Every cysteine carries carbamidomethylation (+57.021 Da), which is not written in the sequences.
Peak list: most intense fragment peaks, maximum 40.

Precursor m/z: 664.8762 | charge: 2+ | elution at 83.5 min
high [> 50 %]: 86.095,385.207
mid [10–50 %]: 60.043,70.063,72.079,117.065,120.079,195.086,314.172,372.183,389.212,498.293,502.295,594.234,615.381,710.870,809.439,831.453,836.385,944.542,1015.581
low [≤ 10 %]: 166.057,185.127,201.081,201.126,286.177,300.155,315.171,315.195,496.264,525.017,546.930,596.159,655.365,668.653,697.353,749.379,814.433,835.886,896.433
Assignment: (fo)-TAIAIDTILNQK, very likely
Molecular formula: C58H101N15O20; Backbone bonds with an ion: 6 of 11; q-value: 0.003
Peak annotations: imm. L/I at 86.10 | internal-AI at 185.13 | a_3+ at 286.18 | internal-AID at 300.16 | b_3+ at 314.17 | y_3-NH3+ at 372.18 | b_4+ at 385.21 | y_3+ at 389.21 | b_5+ at 498.29 | y_4+ at 502.30 | y_5+ at 615.38 | b_8-H2O+ at 809.44 | y_7-NH3+ at 814.43 | y_7+ at 831.45 | y_8+ at 944.54 | y_9+ at 1015.58

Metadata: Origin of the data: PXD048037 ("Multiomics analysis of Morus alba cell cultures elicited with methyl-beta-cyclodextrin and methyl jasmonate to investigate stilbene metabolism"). Species sampled: Morus alba. The digestion used trypsin. Acquisition details: instrument 6550 iFunnel Q-TOF LC/MS, fragmentation CID.